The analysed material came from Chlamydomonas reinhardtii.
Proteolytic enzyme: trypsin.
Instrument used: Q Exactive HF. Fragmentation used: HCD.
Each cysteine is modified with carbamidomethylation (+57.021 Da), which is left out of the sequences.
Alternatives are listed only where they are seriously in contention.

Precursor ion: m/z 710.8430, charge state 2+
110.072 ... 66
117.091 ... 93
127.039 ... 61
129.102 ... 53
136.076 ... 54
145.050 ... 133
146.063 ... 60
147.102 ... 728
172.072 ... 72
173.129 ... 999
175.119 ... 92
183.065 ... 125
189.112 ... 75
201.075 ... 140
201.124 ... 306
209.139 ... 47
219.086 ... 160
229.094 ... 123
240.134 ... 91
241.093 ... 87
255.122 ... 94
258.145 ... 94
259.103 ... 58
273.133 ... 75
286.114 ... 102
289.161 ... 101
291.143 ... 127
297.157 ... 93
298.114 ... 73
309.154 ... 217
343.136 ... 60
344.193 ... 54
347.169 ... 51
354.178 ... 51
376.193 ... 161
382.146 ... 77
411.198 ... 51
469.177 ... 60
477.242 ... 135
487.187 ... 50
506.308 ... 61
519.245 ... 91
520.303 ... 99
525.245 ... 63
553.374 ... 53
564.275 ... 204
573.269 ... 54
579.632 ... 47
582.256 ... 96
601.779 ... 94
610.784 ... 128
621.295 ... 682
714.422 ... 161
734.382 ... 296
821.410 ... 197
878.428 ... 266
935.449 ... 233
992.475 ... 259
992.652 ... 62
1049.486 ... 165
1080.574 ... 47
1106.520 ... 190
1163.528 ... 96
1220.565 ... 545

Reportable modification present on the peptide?
None to report.

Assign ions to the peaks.
a2 at 173.129, y7 at 621.295, y16 at 1220.565, b2 at 201.124, y8 at 734.382, y10 at 878.428, y12 at 992.475, y11 at 935.449, y6 at 564.275, y9 at 821.410, y14 at 1106.520, y13 at 1049.486, y4 at 376.193, y5 at 477.242, y16++ at 610.784, GGGG internal at 229.094, y3 at 289.161, y15 at 1163.528, b9-H2O at 582.256, b3 at 258.145, y16-H2O++ at 601.779, b4-H2O at 297.157, y1 at 175.119, b3-H2O at 240.134, GGG internal at 172.072, y13++ at 525.245, GGGS internal at 259.103, y15-H2O++ at 573.269, b6-H2O at 411.198, b5-H2O at 354.178

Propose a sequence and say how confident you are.
SLGGGGGGGSLGSTSGGR - 0.99

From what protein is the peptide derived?
Uncharacterized protein (CHLRE_15g640000v5, A0A2K3CWN0), residues 717 to 734.

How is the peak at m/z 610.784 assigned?
m/z: 610.784 | Ion: y16++ | Description: the last 16 residues (GGGGGGGSLGSTSGGR), charge 2+

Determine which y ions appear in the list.
y1, y3, y4, y5, y6, y7, y8, y9, y10, y11, y12, y13, y14, y15 and y16.

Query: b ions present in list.
b2 and b3.